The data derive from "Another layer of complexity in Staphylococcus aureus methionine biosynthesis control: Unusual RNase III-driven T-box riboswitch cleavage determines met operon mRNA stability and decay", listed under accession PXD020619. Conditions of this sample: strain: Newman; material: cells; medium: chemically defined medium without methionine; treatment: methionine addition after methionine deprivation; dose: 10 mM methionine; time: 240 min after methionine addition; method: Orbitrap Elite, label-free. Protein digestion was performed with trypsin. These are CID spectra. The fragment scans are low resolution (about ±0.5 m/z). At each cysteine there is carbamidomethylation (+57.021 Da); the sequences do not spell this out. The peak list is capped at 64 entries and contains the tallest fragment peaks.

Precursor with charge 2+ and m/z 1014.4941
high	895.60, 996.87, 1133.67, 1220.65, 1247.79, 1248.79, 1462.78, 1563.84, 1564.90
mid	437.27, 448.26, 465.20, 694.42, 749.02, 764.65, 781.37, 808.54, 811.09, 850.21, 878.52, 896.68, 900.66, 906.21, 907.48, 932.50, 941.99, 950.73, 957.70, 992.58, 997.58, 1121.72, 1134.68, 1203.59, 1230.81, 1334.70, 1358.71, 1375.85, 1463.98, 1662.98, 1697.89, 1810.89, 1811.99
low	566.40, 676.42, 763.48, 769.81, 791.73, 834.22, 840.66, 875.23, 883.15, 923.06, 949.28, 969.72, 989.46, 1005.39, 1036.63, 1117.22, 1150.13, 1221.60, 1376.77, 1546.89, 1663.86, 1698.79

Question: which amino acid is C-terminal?
It is lysine (K).

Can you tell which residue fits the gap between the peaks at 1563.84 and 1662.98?
The residue mass of valine (V) is 99.07, which matches the gap of 99.14.

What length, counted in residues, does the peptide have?
The peptide is 19 residues long.

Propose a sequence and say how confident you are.
1. GGNHVTSQNPEVNYEALAK (almost certain)

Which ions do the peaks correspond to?
437.27: a5, 448.26: b5-NH3, 465.20: b5, 566.40: b6, 676.42: y6-H2O, 694.42: y6, 763.48: b8-H2O, 781.37: b8, 808.54: y7, 878.52: b9-NH3, 895.60: b9, 896.68: b9 13C, 900.66: y16++, 906.21: b17++, 907.48: y8, 957.70: y17++, 992.58: b10, 1036.63: y9, 1121.72: b11, 1133.67: y10, 1134.68: y10 13C, 1203.59: b12-NH3, 1220.65: b12, 1221.60: b12 13C, 1230.81: y11-NH3, 1247.79: y11, 1248.79: y11 13C, 1334.70: b13, 1358.71: y12-NH3, 1375.85: y12, 1376.77: y12 13C, 1462.78: y13, 1463.98: y13 13C, 1546.89: y14-NH3, 1563.84: y14, 1564.90: y14 13C, 1662.98: y15, 1663.86: y15 13C, 1697.89: b16, 1698.79: b16 13C, 1810.89: b17, 1811.99: b17 13C

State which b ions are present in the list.
b5, b6, b8, b9, b10, b11, b12, b13, b16 and b17.

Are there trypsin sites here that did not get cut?
Count: 0.